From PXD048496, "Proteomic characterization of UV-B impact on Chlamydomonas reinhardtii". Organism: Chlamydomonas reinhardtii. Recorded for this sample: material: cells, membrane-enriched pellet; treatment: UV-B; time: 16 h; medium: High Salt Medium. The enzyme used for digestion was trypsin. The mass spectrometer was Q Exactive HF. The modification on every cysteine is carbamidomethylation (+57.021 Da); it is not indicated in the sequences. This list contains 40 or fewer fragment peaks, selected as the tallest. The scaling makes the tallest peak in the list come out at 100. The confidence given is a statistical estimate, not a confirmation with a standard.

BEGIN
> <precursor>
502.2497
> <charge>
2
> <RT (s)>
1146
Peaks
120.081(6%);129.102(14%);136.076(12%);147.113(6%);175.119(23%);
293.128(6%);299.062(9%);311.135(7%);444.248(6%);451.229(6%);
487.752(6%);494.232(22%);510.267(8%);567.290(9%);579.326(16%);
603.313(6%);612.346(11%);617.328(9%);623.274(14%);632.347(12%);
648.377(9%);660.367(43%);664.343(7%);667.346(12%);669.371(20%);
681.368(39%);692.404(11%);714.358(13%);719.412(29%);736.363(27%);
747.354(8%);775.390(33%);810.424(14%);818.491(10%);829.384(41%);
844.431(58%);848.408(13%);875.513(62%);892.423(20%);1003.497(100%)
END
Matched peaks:
* 120.081 = imm. F
* 175.119 = y1
* 494.232 = y4
* 510.267 = b4
* 567.290 = b5
* 623.274 = y5
* 714.358 = b6
* 736.363 = y6
* 829.384 = b7
* 1003.497 = prec
Shortlist: {"[-17.0265]-QRLEGFDR": 0.99}
PTMs: cyclisation to pyroglutamate on the N-terminus
Mass error: -3.4 ppm
Bond coverage: 6 of 7
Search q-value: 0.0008